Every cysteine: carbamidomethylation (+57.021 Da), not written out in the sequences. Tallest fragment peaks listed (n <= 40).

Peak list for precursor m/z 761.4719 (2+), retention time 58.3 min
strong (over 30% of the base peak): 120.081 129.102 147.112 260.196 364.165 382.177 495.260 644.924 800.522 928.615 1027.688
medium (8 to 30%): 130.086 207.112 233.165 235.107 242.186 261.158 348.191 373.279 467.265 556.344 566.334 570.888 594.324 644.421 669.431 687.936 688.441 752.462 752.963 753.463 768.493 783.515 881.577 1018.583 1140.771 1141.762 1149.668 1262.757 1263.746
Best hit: FSFIVKNLSLLIK
Posterior probability: 0.99
PTMs: none | Monoisotopic mass: 1520.9330 Da | Precursor mass error: -2.5 ppm | Explained intensity: 85% | Backbone bonds with an ion: 9 of 12 | From protein: Natural killer cell receptor 2B4 (CD244, Q9BZW8) | Location: 83-95 | Protein's organism: Homo sapiens | Order taken from the database: N7-L10
Matched peaks:
m/z 147.112: y1
m/z 260.196: y2
m/z 373.279: y3
m/z 800.522: y7
m/z 928.615: y8
m/z 1027.688: y9
m/z 1140.771: y10
m/z 570.888: y10++
m/z 644.421: y11++
m/z 687.936: y12++
m/z 235.107: b2
m/z 382.177: b3
m/z 495.260: b4
m/z 594.324: b5
m/z 1149.668: b10
m/z 1262.757: b11
m/z 129.102: y1-H2O
m/z 130.086: y1-NH3
m/z 242.186: y2-H2O
m/z 364.165: b3-H2O
m/z 1018.583: b9-H2O
m/z 566.334: b10-H2O++
m/z 207.112: a2
m/z 467.265: a4
m/z 752.462: prec-H2O++
m/z 752.963: prec-NH3++
m/z 233.165: internal FI-CO
m/z 261.158: internal FI
m/z 348.191: internal SFI
m/z 120.081: Imm-F
m/z 688.441: y12++ iso1
m/z 753.463: prec-NH3++ iso1

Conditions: Organism: Homo sapiens. Cleavage enzyme: trypsin. The spectra were recorded with HCD fragmentation.